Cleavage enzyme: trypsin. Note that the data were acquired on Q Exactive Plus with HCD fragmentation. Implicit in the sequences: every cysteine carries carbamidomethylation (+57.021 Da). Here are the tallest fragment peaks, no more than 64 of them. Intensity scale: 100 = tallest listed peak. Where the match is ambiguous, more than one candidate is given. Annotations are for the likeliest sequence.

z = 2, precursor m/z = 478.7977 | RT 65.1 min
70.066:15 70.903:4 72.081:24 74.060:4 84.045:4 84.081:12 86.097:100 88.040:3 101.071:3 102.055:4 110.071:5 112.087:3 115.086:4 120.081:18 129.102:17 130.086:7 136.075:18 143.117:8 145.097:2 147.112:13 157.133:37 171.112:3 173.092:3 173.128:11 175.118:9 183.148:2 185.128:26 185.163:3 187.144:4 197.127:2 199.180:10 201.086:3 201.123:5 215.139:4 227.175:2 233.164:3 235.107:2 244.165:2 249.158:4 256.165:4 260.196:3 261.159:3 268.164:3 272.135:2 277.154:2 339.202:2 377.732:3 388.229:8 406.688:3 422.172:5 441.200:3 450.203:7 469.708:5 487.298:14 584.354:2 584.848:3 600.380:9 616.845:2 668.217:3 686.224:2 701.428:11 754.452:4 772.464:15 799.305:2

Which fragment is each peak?
y1 175.118
y3 388.229
y4 487.298
y5 600.380
y6 701.428
y7 772.464
b2 185.128
b3 256.165
y2-NH3 272.135
y7-H2O 754.452
y7-H2O(2+) 377.732
b4-H2O 339.202
a2 157.133
internal-AT-CO 145.097
internal-AT 173.092
internal-TL-CO 187.144
internal-TL-H2O 197.127
internal-TL 215.139
immonium V 72.081
immonium T 74.060
immonium L/I 86.097
immonium R-NH3 112.087

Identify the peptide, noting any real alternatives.
ALATLVVNR
Est. probability: 99%
Other candidates: none